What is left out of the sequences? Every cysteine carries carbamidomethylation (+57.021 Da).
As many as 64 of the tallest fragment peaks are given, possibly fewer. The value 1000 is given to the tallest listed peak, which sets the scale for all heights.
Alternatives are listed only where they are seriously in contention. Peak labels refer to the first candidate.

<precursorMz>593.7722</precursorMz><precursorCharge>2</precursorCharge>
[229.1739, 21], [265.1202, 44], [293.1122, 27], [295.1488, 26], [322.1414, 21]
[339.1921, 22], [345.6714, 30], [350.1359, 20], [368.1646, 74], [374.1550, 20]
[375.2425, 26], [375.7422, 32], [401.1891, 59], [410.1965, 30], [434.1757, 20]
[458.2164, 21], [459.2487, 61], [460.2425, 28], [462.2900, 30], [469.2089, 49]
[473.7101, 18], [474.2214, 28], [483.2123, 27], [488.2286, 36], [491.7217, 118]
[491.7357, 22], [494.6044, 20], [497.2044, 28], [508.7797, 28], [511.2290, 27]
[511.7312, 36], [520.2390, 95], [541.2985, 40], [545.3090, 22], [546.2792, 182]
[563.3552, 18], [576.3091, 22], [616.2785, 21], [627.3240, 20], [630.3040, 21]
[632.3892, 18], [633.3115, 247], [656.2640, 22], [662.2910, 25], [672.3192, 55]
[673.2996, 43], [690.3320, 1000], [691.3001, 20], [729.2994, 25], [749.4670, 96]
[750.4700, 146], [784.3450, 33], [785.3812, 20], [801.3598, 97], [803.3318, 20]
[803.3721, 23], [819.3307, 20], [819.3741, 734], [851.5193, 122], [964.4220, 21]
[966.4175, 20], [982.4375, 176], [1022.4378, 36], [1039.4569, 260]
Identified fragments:
* 459.2487 = y3
* 546.2792 = y4
* 633.3115 = y5
* 690.3320 = y6
* 345.6714 = y6²⁺
* 819.3741 = y7
* 410.1965 = y7²⁺
* 982.4375 = y8
* 491.7217 = y8²⁺
* 1039.4569 = y9
* 520.2390 = y9²⁺
* 368.1646 = b3
* 497.2044 = b4
* 295.1488 = y2-NH3
* 616.2785 = y5-NH3
* 672.3192 = y6-H2O
* 673.2996 = y6-NH3
* 801.3598 = y7-H2O
* 401.1891 = y7-H2O²⁺
* 964.4220 = y8-H2O
* 483.2123 = y8-NH3²⁺
* 1022.4378 = y9-NH3
* 511.2290 = y9-H2O²⁺
* 469.2089 = a4
* 265.1202 = internal YE-CO
* 293.1122 = internal YE
* 322.1414 = internal SSF
* 350.1359 = internal GYE
Potential peptides:
1. FGYEGSSFHR [99%]
Modified residues: none | Calculated mass: 1185.5203 Da | Mass error: +8.0 ppm | Bonds covered: 7 of 9 | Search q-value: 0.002 | Measured neutral mass: 1185.530 Da | Cleavage: one end was not made by the enzyme

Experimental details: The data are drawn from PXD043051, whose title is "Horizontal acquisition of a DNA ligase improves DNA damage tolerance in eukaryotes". Species sampled: Adineta vaga. Sample conditions: material: whole animal soluble protein extract. The peptides come from proteins digested with trypsin. MS instrument: timsTOF Pro.